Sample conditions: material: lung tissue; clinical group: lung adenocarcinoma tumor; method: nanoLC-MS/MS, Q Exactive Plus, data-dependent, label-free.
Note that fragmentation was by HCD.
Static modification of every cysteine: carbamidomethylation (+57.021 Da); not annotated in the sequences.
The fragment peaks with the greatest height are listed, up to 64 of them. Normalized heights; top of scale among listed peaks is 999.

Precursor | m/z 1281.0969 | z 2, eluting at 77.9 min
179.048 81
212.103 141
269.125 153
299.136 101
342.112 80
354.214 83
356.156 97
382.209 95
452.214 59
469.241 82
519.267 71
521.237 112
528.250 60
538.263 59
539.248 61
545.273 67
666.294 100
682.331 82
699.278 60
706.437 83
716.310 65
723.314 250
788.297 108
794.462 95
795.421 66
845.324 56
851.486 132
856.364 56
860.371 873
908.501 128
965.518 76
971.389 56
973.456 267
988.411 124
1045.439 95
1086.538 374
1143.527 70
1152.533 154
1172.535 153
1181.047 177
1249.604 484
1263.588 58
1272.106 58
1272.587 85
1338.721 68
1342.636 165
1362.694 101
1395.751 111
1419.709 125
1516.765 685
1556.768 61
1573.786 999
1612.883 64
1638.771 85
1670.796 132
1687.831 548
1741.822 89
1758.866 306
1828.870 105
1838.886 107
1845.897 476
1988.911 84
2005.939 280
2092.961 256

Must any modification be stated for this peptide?
No, none.

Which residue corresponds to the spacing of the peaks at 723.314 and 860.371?
It works out to 137.057, which fits histidine (H) (residue mass 137.059).

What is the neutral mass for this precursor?
The value is 2560.179 Da, the product of (m/z − 1.00728) and 2.

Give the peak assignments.
  179.048 y1+ +C
  342.112 y2+ +Y
  666.294 y5+ +PNL
  723.314 y6+ +G
  860.371 y7+ +H
  973.456 y8+ +I
  1086.538 y9+ +L
  1249.604 y10+ +Y
  1362.694 y11+ +L
  1419.709 y12+ +G
  1516.765 y13+ +P
  1573.786 y14+ +G
  1687.831 y15+ +N
  1758.866 y16+ +A
  1845.897 y17+ +S
  2005.939 y18+ +C
  2092.961 y19+ +S
  1152.533 y21++ +PN
  1181.047 y22++ +G
  469.241 b5+
  716.310 b7+ +SC
  988.411 b10+ +SAN
  1045.439 b11+ +G
  1838.886 b18+
  1556.768 y14-NH3+
  1670.796 y15-NH3+
  1828.870 y17-NH3+
  1988.911 y18-NH3+
  1143.527 y21-H2O++
  1172.535 y22-NH3++
  452.214 b5-NH3+
  538.263 b6-H2O+
  539.248 b6-NH3+
  699.278 b7-NH3+
  856.364 b9-H2O+
  971.389 b10-NH3+
  1272.106 prec-H2O++
  1272.587 prec-NH3++
  212.103 internal PN
  269.125 internal GPN
  299.136 internal PNS
  356.156 internal GPNS
  382.209 internal LGPN

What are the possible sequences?
1. SLGPNSCSANGPGLYLIHGPNLYC (very high, 99%)

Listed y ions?
y1, y2, y5, y6, y7, y8, y9, y10, y11, y12, y13, y14, y15, y16, y17, y18, y19, y21 and y22.